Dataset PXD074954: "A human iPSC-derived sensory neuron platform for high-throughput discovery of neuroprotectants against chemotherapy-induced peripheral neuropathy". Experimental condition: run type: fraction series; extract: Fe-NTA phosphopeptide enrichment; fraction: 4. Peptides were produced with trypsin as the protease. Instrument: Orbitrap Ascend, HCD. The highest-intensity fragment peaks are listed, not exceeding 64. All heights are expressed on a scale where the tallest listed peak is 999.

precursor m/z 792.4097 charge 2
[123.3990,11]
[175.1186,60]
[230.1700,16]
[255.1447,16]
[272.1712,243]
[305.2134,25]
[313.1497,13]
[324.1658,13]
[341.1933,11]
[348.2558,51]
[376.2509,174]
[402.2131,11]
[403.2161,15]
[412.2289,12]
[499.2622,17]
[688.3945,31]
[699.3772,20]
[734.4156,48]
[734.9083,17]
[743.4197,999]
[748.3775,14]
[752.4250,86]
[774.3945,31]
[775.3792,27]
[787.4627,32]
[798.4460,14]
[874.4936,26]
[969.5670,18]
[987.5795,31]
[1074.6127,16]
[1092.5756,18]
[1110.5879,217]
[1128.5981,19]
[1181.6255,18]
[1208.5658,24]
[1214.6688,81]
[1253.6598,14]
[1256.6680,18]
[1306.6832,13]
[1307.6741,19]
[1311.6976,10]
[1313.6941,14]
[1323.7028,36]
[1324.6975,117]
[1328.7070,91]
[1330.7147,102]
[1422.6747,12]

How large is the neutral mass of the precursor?
The value is 1582.805 Da, the product of (m/z − 1.00728) and 2.

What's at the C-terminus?
R, arginine.

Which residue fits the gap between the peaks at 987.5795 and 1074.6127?
Spacing 87.0332 -> serine (S), residue mass 87.0320.

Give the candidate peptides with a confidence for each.
  (tmtpro)-APSQVSISAS(ph)PR (99%)

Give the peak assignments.
175.1186 → y1
255.1447 → y2-17
272.1712 → y2
305.2134 → tag ion
313.1497 → int PSQ
341.1933 → y3-98
348.2558 → a1
376.2509 → b1
412.2289 → y4-98
499.2622 → y5-98
688.3945 → b4
699.3772 → y7-98
743.4197 → prec-98^2
787.4627 → b5
798.4460 → y8-98
874.4936 → b6
969.5670 → b7-18
987.5795 → b7
1074.6127 → b8
1110.5879 → y11-98
1208.5658 → y11
1214.6688 → b10-98